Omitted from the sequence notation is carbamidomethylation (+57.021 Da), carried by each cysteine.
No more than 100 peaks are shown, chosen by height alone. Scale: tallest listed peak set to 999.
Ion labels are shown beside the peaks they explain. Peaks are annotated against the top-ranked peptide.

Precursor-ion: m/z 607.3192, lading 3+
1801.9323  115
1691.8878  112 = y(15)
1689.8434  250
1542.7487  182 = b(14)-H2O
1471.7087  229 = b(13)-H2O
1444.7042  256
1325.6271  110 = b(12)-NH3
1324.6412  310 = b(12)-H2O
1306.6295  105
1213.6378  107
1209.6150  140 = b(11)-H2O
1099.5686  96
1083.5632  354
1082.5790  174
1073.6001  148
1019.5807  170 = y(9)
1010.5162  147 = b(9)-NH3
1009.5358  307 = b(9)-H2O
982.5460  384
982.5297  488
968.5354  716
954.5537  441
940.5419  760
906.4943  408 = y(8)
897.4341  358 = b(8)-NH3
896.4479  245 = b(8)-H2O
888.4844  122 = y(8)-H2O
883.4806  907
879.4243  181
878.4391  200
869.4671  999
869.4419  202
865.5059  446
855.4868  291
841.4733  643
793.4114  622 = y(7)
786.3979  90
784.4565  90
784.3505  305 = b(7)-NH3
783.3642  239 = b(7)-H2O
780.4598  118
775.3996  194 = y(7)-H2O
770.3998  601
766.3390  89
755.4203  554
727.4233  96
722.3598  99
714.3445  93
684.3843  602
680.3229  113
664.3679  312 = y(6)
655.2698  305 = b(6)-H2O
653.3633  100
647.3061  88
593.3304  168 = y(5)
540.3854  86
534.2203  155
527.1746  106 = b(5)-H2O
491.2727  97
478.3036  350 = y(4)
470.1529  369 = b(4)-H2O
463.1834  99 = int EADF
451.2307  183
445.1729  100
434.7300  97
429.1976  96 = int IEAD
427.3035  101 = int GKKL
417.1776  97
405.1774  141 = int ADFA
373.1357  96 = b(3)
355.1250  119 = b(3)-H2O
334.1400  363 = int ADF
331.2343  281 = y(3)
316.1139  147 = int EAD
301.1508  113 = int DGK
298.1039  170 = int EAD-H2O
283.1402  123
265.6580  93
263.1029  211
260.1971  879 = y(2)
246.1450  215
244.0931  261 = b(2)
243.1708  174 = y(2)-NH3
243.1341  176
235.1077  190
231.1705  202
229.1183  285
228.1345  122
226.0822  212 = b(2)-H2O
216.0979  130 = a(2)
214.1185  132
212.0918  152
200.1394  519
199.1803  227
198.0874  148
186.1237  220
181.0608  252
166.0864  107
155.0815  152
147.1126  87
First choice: QDEDGKKLIEADFAKL
Confidence: 0.99
Modifications: none
Intensity explained: 37%
Cleavages seen: 11 of 15
Source protein: Large ribosomal subunit protein uL3 (rpl-3, P50880)
Position in protein: 138-153
Organism: Caenorhabditis elegans
Order taken from the database: D4-K7, K15-L16

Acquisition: Species of origin: Caenorhabditis elegans. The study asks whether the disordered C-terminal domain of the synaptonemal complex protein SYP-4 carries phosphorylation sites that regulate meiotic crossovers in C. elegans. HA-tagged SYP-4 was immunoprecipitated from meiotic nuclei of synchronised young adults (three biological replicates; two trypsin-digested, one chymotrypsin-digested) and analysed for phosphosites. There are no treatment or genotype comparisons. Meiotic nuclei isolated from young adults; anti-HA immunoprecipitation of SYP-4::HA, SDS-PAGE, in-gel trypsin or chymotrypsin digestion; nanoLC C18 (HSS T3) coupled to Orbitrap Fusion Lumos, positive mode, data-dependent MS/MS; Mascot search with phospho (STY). Proteins were proteolysed with chymotrypsin.